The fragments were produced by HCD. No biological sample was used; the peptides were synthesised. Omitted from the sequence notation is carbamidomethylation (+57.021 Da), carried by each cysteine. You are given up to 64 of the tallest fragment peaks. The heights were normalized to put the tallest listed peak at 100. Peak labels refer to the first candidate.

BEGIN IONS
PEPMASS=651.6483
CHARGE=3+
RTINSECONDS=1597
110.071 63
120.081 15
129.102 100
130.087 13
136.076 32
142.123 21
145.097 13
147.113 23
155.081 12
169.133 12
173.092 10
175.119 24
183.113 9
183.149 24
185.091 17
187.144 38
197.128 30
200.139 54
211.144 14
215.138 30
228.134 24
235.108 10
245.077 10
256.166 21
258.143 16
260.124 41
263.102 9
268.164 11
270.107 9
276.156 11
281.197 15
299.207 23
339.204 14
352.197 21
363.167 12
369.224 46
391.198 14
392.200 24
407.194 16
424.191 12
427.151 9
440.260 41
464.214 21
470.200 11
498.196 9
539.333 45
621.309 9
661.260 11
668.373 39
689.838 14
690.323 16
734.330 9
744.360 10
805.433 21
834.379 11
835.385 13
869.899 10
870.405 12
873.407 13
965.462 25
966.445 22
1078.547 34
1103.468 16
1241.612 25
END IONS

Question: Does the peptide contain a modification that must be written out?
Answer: No modifications to list.

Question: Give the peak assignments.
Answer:
* 175.119 = y1 +R
* 369.224 = y3 +PP
* 440.260 = y4 +A
* 539.333 = y5 +V
* 668.373 = y6 +E
* 805.433 = y7 +H
* 965.462 = y8 +C
* 1078.547 = y9 +L
* 1241.612 = y10 +Y
* 621.309 = y10^2
* 689.838 = y11^2 +H
* 834.379 = y14^2 +DSS
* 869.899 = y15^2 +A
* 215.138 = b2 +LT
* 352.197 = y3-NH3
* 197.128 = b2-H2O
* 268.164 = b3-H2O
* 187.144 = a2
* 145.097 = int TA-CO
* 155.081 = int TA-H2O
* 173.092 = int TA
* 110.071 = immonium H
* 136.076 = immonium Y
* 870.405 = y15^2 iso1

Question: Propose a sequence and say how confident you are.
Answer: LTADSSHYLCHEVAPPR
P(correct): 99%

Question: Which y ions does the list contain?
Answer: y1, y3, y4, y5, y6, y7, y8, y9, y10, y11, y14 and y15.

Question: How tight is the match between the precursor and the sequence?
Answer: m/z calculated: 651.6476. Resulting error: +1.0 ppm.